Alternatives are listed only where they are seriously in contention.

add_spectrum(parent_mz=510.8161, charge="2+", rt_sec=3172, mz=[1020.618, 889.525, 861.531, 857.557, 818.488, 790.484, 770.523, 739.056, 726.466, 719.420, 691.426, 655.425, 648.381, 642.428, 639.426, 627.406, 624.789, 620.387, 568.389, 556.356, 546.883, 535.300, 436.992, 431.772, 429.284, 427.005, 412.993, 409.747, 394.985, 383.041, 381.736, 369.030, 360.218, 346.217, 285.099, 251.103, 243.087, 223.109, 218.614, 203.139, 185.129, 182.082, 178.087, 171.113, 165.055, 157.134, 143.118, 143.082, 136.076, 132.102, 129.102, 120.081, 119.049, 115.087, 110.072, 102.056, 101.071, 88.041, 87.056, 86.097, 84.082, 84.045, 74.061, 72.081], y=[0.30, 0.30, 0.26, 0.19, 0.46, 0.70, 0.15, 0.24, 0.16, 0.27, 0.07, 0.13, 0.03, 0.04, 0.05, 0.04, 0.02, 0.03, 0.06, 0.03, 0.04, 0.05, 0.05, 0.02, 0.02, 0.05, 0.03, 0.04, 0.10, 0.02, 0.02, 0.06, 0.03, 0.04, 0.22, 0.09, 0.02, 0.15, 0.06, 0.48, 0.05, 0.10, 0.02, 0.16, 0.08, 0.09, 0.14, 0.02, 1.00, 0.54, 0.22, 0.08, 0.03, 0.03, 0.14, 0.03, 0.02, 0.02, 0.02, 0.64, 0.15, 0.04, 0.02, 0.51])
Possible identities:
1. YSKRIAVAL - 0.99
Modifications: none
Chemical formula: C47H81N13O12
Monoisotopic mass: 1019.6128 Da
Precursor mass error: +4.8 ppm
Bond coverage: 8 of 8
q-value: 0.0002
Protein: Protein arginine N-methyltransferase 5 (PRMT5, O14744)
Position in protein: 198-206
Observed mass: 1019.618 Da
Residues the ladder does not order: none
Fragment annotation:
* 72.081 = immonium V
* 84.082 = immonium K-NH3
* 86.097 = immonium L/I
* 132.102 = y1
* 136.076 = immonium Y
* 143.118 = int AV-CO
* 171.113 = int AV
* 185.129 = y2-H2O
* 203.139 = y2
* 223.109 = a2
* 251.103 = b2
* 360.218 = b6 2+
* 409.747 = b7 2+
* 429.284 = y8 2+
* 535.300 = b4
* 620.387 = a5
* 642.428 = y6
* 648.381 = b5
* 691.426 = a6
* 719.420 = b6
* 770.523 = y7
* 818.488 = b7
* 857.557 = y8
* 861.531 = a8
* 889.525 = b8
* 1020.618 = precursor

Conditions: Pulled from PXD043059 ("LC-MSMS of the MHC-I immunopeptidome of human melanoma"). The sample material stems from Homo sapiens. The sample: extract: MHC class I immunoprecipitated peptides. The samples were not digested with a protease. The instrument used was orbitrap.